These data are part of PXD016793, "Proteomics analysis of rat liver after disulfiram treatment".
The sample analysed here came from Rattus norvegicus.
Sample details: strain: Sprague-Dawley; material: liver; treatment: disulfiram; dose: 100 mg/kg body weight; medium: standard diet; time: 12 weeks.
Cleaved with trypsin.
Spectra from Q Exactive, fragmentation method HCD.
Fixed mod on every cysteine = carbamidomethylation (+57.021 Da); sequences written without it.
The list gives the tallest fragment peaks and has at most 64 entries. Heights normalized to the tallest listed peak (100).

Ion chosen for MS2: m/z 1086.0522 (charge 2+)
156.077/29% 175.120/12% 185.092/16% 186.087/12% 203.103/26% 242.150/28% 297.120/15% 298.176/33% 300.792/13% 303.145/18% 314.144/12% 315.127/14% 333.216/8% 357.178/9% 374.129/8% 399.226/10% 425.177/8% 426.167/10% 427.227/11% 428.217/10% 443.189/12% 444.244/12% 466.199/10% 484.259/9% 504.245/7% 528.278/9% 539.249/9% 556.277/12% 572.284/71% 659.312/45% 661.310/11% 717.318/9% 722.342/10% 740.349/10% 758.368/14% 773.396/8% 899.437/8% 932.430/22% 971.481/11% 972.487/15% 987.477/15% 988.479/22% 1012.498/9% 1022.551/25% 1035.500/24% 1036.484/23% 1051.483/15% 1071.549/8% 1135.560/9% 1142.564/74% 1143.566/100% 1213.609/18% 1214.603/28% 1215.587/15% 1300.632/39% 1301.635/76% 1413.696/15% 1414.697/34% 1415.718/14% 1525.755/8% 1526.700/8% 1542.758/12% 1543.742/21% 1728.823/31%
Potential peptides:
  TTIQGQEISAPICISPTAFH [90%]
Chemical formula: C95H151N25O31S
Calculated mass: 2170.0729 Da
Explained intensity: 52%
From protein: 2-Hydroxyacid oxidase 2 (Hao2, Q07523)
Neutral mass: 2170.090 Da
Peptide ends: one end was not made by the enzyme
Fragment assignments: [(156.077, "y1"), (303.145, "y2"), (572.284, "y5"), (659.312, "y6"), (932.430, "y8"), (1142.564, "y10"), (1213.609, "y11"), (1300.632, "y12"), (1542.758, "y14"), (203.103, "b2"), (444.244, "b4"), (758.368, "b7"), (185.092, "b2-H2O"), (298.176, "b3-H2O"), (740.349, "b7-H2O"), (1012.498, "b10-NH3"), (297.120, "internal GQE-H2O"), (314.144, "internal QGQ"), (315.127, "internal GQE"), (357.178, "internal SPTA"), (399.226, "internal ISPT"), (427.227, "internal IQGQ"), (428.217, "internal GQEI"), (443.189, "internal QGQE"), (484.259, "internal PICI"), (1143.566, "y10 isotope")]